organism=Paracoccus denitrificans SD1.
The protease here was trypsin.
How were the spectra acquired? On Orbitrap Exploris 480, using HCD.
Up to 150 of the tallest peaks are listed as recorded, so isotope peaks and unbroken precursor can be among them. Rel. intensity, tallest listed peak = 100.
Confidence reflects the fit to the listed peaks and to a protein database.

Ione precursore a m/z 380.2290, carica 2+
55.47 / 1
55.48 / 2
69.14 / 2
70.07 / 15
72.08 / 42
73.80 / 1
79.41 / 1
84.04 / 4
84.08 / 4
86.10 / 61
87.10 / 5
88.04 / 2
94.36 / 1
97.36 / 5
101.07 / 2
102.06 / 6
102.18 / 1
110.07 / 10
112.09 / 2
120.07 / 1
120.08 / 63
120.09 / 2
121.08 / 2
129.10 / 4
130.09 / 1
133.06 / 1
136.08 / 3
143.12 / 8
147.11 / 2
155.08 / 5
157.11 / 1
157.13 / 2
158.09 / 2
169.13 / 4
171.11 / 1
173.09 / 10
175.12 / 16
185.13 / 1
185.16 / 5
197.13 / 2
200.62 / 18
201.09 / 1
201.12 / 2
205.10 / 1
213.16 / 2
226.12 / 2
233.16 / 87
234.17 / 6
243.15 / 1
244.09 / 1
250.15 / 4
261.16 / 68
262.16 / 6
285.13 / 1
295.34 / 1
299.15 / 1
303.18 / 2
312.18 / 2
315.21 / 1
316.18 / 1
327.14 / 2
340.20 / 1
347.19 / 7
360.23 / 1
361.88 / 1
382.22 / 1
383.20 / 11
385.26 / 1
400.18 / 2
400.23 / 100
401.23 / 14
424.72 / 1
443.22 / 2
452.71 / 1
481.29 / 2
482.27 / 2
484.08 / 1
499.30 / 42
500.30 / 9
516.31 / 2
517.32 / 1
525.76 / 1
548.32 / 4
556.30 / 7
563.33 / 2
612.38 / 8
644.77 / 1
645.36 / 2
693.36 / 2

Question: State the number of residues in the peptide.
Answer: 7 amino acid residues.

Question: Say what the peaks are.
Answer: 175.12 y1, 303.18 y3, 400.23 y4, 200.62 y4^2, 499.30 y5, 250.15 y5^2, 612.38 y6, 261.16 b2, 360.23 b3, 157.11 y1-H2O, 158.09 y1-NH3, 382.22 y4-H2O, 383.20 y4-NH3, 482.27 y5-NH3, 233.16 a2, 155.08 internal-PG, 169.13 internal-VP-CO, 185.16 internal-LV-CO, 197.13 internal-VP, 213.16 internal-LV, 226.12 internal-PGA, 70.07 imm. P, 72.08 imm. V, 86.10 imm. L/I, 112.09 imm. R-NH3, 120.08 imm. F, 87.10 imm. L/I 13C, 121.08 imm. F 13C, 201.12 y4^2 13C, 234.17 a2 13C, 262.16 b2 13C, 401.23 y4 13C, 500.30 y5 13C

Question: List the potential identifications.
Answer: FLVPGAR (confident)

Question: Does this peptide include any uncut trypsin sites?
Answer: None present.

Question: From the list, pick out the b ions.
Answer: b2 and b3.